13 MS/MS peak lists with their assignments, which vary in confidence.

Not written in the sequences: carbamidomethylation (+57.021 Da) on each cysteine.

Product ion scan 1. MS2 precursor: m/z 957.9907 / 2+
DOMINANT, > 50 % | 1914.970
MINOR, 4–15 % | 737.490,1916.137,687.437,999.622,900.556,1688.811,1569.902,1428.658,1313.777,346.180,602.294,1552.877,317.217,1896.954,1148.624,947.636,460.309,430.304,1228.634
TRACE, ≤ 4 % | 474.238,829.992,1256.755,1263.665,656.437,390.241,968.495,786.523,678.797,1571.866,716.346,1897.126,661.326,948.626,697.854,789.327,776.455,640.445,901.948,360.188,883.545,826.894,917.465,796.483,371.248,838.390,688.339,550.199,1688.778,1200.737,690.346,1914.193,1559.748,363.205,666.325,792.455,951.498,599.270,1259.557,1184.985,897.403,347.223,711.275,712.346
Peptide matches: {"ILYMMDEINNPVLTVK with a sodium ion in place of a proton (+21.982 Da) (unlocalised)": "40%", "other": "60%"}
Peak annotations: {"347.22": "y3", "460.31": "y4", "656.44": "y6", "1148.62": "y10", "1263.67": "y11", "697.85": "y12++", "1688.81": "y14", "390.24": "b3", "1259.56": "b10", "1914.97": "prec"}

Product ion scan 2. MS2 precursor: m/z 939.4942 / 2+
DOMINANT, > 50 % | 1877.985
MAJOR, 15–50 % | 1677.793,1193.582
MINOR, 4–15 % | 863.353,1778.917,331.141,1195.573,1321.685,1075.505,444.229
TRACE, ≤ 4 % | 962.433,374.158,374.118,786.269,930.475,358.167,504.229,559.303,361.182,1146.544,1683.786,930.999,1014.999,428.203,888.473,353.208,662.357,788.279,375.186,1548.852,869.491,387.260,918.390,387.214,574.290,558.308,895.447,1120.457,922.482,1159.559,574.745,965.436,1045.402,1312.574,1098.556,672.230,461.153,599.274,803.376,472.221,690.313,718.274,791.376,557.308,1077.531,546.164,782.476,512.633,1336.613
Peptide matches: {"VACLIKPSVSISFN[Deamidated]GER": "75%", "other": "25%"}
Peak annotations: {"361.18": "y3", "1193.58": "y11", "1321.69": "y12", "1778.92": "y16", "331.14": "b3", "444.23": "b4", "557.31": "b5", "869.49": "b8", "930.48": "prec-H2O++", "1877.99": "prec"}

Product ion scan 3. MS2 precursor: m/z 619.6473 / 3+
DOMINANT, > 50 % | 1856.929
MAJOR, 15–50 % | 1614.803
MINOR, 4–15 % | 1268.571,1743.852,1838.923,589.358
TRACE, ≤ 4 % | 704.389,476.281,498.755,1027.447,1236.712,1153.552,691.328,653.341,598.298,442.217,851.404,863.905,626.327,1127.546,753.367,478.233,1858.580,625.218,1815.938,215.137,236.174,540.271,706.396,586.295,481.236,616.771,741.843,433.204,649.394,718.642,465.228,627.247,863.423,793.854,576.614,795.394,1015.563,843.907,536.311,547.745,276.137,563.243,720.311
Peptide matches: {"LESYLPGILEDITSIR + a calcium ion in place of two protons (+37.947 Da) (site open)": "30%", "other": "70%"}
Peak annotations: {"476.28": "y4", "589.36": "y5", "704.39": "y6", "626.33": "y11++", "1614.80": "y14", "1743.85": "y15", "1153.55": "b10", "1268.57": "b11", "540.27": "y9-H2O++", "863.42": "y15-H2O++", "863.91": "y15-NH3++", "215.14": "a2", "1856.93": "prec"}

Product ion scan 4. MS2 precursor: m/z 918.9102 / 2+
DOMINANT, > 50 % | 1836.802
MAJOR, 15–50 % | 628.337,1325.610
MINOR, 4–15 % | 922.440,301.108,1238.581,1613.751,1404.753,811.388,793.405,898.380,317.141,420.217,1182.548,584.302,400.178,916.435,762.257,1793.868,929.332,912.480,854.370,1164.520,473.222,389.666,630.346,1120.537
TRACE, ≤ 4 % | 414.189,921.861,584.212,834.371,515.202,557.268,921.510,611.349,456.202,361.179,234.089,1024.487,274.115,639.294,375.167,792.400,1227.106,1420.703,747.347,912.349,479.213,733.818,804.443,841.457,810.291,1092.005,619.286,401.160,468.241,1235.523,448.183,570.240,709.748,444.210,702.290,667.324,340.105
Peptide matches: {"TCLLNETGDEPFQYK plus a sodium ion in place of a proton (+21.982 Da), site not determined": "30%", "other": "70%"}
Peak annotations: {"811.39": "y6", "1235.52": "y10", "375.17": "b3", "854.37": "b7", "234.09": "a2", "1836.80": "prec"}

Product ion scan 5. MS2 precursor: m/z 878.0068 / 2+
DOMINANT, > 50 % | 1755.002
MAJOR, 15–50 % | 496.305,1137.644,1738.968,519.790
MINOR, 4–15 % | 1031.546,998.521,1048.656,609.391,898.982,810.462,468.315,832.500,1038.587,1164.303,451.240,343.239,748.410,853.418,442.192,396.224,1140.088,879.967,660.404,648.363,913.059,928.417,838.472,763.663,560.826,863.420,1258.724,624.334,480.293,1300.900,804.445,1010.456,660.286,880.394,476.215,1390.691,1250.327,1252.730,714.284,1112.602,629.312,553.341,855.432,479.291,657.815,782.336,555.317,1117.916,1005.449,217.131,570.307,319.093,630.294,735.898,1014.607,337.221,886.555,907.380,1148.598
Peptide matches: no peptide assigned

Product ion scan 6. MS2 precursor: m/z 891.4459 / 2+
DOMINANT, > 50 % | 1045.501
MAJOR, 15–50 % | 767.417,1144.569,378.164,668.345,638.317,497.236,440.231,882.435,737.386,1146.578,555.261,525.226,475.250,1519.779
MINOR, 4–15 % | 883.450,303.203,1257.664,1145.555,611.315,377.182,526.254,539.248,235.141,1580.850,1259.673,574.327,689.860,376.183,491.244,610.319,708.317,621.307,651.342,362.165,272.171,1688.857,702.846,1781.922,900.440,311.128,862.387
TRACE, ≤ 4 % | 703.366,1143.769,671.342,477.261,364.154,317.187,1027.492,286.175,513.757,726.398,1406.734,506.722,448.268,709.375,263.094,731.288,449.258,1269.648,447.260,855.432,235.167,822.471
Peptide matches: {"YVDFLVYDVLDQHR": "99%"}
Mods: none
Formula: C83H120N20O24
Monoisotopic mass: 1780.8784 Da
Bond coverage: 10 of 13
Peak annotations: {"440.23": "y3", "555.26": "y4", "668.35": "y5", "767.42": "y6", "882.44": "y7", "1045.50": "y8", "1144.57": "y9", "1257.66": "y10", "1519.78": "y12", "378.16": "b3", "525.23": "b4", "638.32": "b5", "737.39": "b6", "900.44": "b7", "1027.49": "y8-H2O", "235.14": "a2", "497.24": "a4", "610.32": "a5", "376.18": "internal DFL", "475.25": "internal VDFL", "491.24": "internal LVYD"}

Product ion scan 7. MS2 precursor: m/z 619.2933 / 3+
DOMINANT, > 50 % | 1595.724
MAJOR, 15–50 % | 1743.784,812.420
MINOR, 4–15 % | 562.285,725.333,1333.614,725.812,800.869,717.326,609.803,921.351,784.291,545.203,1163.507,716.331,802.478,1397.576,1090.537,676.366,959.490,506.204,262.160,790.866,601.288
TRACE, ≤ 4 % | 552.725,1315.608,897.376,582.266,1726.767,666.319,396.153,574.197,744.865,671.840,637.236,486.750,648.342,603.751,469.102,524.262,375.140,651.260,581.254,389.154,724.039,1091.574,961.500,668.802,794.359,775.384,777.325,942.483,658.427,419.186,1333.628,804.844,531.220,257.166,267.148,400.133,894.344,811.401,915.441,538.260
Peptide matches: {"IFFDDQMFHIESAQK": "99%"}
Mods: none
Formula: C85H122N20O25S
Monoisotopic mass: 1854.8611 Da
Bond coverage: 7 of 14
Peak annotations: {"562.29": "y5", "812.42": "y7", "959.49": "y8", "1090.54": "y9", "609.80": "y10++", "1333.61": "y11", "1595.72": "y13", "897.38": "b7", "942.48": "y8-NH3", "601.29": "y10-NH3++", "1315.61": "y11-H2O", "1163.51": "b9-H2O"}

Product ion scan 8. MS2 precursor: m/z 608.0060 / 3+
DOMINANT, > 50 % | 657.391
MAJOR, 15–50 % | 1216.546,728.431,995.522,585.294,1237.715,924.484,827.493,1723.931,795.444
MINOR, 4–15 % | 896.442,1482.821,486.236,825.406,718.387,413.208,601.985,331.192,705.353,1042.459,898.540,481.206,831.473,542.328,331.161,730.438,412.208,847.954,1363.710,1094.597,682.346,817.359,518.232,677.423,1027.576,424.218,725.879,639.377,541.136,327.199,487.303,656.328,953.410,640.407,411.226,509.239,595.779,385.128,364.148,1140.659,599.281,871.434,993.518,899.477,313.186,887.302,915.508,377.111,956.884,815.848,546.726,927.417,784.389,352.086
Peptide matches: {"VPGSPFPLEAVAPTKPSK": "99%"}
Mods: none
Formula: C85H136N20O24
Monoisotopic mass: 1821.0036 Da
Bond coverage: 9 of 17
Peak annotations: {"331.19": "y3", "657.39": "y6", "728.43": "y7", "827.49": "y8", "898.54": "y9", "1027.58": "y10", "1140.66": "y11", "1237.72": "y12", "585.29": "b6", "682.35": "b7", "795.44": "b8", "924.48": "b9", "995.52": "b10", "1094.60": "b11", "1363.71": "b14", "313.19": "y3-H2O", "542.33": "y5-H2O", "639.38": "y6-H2O", "411.23": "internal PLEA", "486.24": "internal PGSPF"}

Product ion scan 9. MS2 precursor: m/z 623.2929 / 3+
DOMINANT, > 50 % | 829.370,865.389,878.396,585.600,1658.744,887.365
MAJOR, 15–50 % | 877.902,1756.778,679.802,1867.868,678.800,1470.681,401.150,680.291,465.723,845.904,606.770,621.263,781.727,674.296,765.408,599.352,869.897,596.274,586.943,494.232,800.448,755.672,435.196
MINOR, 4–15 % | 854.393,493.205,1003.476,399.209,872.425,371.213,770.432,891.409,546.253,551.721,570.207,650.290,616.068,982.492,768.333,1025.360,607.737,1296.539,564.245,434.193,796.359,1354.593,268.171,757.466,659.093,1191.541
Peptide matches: {"LPGMIGSLPDPFGEEMR, carrying a sodium ion in place of a proton (+21.982 Da) at an undetermined site": "90%"}
Peak annotations: {"435.20": "y3", "564.25": "y4", "621.26": "y5", "768.33": "y6", "865.39": "y7", "606.77": "y10++", "650.29": "y11++", "678.80": "y12++", "829.37": "y15++", "877.90": "y16++", "585.60": "y16+++", "268.17": "b3", "399.21": "b4", "1003.48": "b10", "371.21": "a4", "1867.87": "prec", "878.40": "y16++ iso1"}

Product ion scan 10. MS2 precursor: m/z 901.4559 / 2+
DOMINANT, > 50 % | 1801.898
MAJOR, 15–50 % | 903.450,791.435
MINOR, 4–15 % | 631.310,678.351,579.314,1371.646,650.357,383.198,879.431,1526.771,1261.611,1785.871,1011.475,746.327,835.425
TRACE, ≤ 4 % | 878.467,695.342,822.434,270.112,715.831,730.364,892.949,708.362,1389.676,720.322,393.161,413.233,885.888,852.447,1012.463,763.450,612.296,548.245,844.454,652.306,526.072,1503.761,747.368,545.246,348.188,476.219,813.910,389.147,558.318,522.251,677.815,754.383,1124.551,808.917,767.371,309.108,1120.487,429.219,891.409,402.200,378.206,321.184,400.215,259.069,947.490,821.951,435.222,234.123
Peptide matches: {"GELIQHISSEEPVLHN": "99%"}
Mods: none
Formula: C78H124N22O27
Monoisotopic mass: 1800.9006 Da
Bond coverage: 9 of 15
Peak annotations: {"383.20": "y3", "579.31": "y5", "708.36": "y6", "1011.48": "y9", "1124.55": "y10", "1261.61": "y11", "631.31": "y11++", "1389.68": "y12", "695.34": "y12++", "413.23": "b4", "678.35": "b6", "791.44": "b7", "878.47": "b8", "612.30": "b11++", "835.43": "b15++", "1371.65": "y12-H2O", "947.49": "b9-H2O", "652.31": "b12-NH3++", "650.36": "a6", "892.95": "prec-NH3++", "1801.90": "prec"}

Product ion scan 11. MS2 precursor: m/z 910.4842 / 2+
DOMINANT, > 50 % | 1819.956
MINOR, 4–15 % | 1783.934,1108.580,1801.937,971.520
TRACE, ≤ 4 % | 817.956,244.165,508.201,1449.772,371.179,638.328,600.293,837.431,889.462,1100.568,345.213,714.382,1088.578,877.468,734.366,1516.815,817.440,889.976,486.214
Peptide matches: unidentified

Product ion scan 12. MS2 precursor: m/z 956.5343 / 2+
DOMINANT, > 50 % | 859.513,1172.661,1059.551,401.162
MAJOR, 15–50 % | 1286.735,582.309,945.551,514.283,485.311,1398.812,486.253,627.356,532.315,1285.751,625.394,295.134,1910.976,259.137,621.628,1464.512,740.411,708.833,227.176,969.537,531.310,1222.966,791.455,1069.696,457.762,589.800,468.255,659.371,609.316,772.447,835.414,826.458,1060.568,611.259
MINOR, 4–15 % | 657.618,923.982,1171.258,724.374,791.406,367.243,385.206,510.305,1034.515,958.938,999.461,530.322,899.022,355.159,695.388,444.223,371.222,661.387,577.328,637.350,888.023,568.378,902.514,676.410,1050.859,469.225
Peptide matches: {"DLN[Deamidated]GILLLDTALQTPVSK": "95%"}
Mods: deamidation on N3
Formula: C85H146N20O29
Monoisotopic mass: 1911.0565 Da
Bond coverage: 9 of 17
Peak annotations: {"531.31": "y5", "659.37": "y6", "772.45": "y7", "1059.55": "y10", "1172.66": "y11", "1285.75": "y12", "1398.81": "y13", "899.02": "y17++", "401.16": "b4", "740.41": "b7", "514.28": "y5-NH3", "826.46": "y8-NH3", "609.32": "b6-H2O", "385.21": "internal TPVS"}

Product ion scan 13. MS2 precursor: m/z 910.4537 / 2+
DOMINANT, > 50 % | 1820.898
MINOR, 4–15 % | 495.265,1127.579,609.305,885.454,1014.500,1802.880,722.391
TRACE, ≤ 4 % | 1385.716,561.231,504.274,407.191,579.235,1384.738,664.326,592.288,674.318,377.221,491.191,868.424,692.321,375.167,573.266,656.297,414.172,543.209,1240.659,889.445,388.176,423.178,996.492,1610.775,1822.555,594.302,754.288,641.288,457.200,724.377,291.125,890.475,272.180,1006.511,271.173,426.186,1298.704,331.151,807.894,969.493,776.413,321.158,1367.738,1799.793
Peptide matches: {"ADTFSGLLEYLNPNHK at M+1": "99%"}
Mods: none
Formula: C82H123N21O26
Monoisotopic mass: 1817.8948 Da
Bond coverage: 7 of 15
Peak annotations: {"495.27": "y4", "609.31": "y5", "722.39": "y6", "885.45": "y7", "1014.50": "y8", "1127.58": "y9", "1240.66": "y10", "579.24": "b6", "692.32": "b7", "592.29": "y5-NH3", "868.42": "y7-NH3", "996.49": "y8-H2O", "561.23": "b6-H2O", "674.32": "b7-H2O", "664.33": "a7"}

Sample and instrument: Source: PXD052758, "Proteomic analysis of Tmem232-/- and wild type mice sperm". Taxon: Mus musculus. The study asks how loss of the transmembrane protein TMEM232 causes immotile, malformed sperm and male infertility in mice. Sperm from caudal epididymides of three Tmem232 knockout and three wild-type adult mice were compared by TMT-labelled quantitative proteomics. Digestion: trypsin. Measured on timsTOF Pro. The peak lists were processed by MaxQuant, which moves fragments of known charge to their 1+ m/z.